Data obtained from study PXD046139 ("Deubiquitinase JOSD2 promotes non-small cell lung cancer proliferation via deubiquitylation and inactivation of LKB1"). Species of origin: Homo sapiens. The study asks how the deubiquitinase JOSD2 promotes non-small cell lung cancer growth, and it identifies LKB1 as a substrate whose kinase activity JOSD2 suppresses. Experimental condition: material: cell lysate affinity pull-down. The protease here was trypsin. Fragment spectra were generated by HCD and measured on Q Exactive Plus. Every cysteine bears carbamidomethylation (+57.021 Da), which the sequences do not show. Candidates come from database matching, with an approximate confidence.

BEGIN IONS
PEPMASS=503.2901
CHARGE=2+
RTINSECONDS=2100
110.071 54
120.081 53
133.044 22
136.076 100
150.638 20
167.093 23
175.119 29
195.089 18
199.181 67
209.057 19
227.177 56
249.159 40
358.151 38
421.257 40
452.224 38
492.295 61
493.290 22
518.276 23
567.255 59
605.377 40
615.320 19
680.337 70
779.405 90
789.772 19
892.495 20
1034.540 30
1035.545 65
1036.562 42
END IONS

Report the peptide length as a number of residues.
The peptide has 9 residues.

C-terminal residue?
Arginine, symbol R.

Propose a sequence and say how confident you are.
ILVLN(deam)GGYR
Chance of being right: 99%

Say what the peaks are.
| m/z | ion |
|---|---|
| 136.076 | imm(Y) |
| 779.405 | y7 |
| 680.337 | y6 |
| 199.181 | a2 |
| 567.255 | y5 |
| 227.177 | b2 |
| 452.224 | y4 |
| 175.119 | y1 |
| 892.495 | y8 |

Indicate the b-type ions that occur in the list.
b2.

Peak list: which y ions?
y1, y4, y5, y6, y7 and y8.

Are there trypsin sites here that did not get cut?
No.

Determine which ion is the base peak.
Peak at m/z 136.076, assigned imm(Y): the immonium ion of tyrosine.